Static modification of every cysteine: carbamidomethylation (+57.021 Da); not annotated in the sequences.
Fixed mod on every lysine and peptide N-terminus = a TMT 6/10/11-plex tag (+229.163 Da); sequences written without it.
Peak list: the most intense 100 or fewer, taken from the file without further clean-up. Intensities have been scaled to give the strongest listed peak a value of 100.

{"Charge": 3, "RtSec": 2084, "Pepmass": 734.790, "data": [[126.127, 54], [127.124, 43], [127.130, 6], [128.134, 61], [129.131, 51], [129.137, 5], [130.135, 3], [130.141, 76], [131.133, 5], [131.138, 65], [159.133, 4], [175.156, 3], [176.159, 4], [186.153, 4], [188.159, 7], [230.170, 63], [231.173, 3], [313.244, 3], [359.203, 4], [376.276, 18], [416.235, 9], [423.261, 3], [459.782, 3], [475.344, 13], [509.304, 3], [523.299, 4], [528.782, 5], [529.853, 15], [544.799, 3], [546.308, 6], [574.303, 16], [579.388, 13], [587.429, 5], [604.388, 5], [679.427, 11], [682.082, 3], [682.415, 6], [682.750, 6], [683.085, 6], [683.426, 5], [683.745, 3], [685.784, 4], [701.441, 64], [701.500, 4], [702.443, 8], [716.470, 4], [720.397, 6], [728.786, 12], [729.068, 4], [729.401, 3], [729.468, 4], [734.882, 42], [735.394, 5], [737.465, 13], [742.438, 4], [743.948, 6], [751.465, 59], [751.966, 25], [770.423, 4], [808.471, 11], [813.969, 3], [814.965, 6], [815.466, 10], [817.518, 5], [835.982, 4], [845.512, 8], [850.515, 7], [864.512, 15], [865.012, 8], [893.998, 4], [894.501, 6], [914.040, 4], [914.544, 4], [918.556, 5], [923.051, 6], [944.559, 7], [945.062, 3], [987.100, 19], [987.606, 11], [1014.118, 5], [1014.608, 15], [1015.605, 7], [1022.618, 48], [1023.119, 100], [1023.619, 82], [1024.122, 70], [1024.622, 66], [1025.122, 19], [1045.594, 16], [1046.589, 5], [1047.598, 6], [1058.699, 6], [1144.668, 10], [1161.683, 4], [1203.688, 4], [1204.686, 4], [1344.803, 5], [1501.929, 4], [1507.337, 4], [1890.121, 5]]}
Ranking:
1. KEEAEVKPEVK - 0.99
Mods: only the fixed ones
Intensity explained: 52%
Cleavages seen: 9 of 10
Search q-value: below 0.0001
Protein: Eukaryotic translation initiation factor 3 subunit J (EIF3J, A0ABI8A955)
Taxon: Felis catus
Precursor neutral mass: 2201.348 Da
Peaks accounted for:
ion	m/z
tag reporter	126.127
tag reporter	127.124
tag reporter	127.130
tag reporter	128.134
tag reporter	129.131
tag reporter	129.137
tag reporter	130.135
tag reporter	130.141
tag reporter	131.133
tag reporter	131.138
intact tag	230.170
intact tag 13C	231.173
y1	376.276
b3^2	423.261
y2	475.344
b5^2	523.299
y5^2	529.853
y6^2	579.388
b1	587.429
y3	604.388
y8^2	679.427
y4-18	683.426
y4	701.441
y4 13C	702.443
b2	716.470
precursor-18^3	728.786
y9^2	743.948
b7^2	751.465
b7^2 13C	751.966
y10^2	808.471
a3	817.518
b3	845.512
b9^2	864.512
b9^2 13C	865.012
b10^2	914.040
b10^2 13C	914.544
b5	1045.594
b5 13C	1046.589
y5	1058.699
b6	1144.668
b7	1501.929

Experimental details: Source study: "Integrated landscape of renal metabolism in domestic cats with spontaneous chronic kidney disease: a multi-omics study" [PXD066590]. Sample from Felis catus. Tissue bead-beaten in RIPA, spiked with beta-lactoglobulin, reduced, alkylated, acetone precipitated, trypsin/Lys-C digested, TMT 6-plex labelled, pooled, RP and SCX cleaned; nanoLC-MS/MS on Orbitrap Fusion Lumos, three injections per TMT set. The sample: material: kidney cortex. Protein cleavage by trypsin. The spectra were recorded on Orbitrap Fusion Lumos.